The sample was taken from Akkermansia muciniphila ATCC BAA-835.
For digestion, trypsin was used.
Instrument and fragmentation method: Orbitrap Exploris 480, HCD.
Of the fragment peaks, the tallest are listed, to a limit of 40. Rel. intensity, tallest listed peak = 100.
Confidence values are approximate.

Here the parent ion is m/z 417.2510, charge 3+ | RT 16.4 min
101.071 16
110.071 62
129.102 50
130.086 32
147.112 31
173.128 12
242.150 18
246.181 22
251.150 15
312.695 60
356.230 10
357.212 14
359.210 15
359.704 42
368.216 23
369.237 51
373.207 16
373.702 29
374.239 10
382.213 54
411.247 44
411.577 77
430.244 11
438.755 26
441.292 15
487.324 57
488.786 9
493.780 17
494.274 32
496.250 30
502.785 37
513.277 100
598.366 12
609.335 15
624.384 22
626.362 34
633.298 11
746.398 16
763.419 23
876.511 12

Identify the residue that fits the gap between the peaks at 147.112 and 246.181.
They sit 99.069 apart, and that matches valine (V) (residue mass 99.068).

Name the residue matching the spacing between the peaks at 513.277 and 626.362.
Delta = 113.085; match: leucine or isoleucine (L/I) (residue mass 113.084).

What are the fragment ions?
y1+ 147.11; y2+ 246.18; y3+ 374.24; y4+ 487.32; y5+ 624.38; y5++ 312.70; y6++ 369.24; b2+ 242.15; b4+ 513.28; b5+ 626.36; b6+ 763.42; b6++ 382.21; b7+ 876.51; b7++ 438.76; b8++ 502.79; y1-H2O+ 129.10; y1-NH3+ 130.09; y3-H2O+ 356.23; y3-NH3+ 357.21; b4-NH3+ 496.25; b5-NH3+ 609.34; b6-NH3+ 746.40; b6-H2O++ 373.21; b6-NH3++ 373.70; b7-NH3++ 430.24; b8-H2O++ 493.78; b8-NH3++ 494.27; a1+ 101.07; a5+ 598.37; precursor-H2O+++ 411.25; precursor-NH3+++ 411.58; IH internal 251.15; Imm-H 110.07

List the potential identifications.
1. QLRDIHIQVK - high, 99%

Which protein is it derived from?
Aspartate--tRNA(Asp/Asn) ligase (aspS, B2UKU7), residues 583 to 592.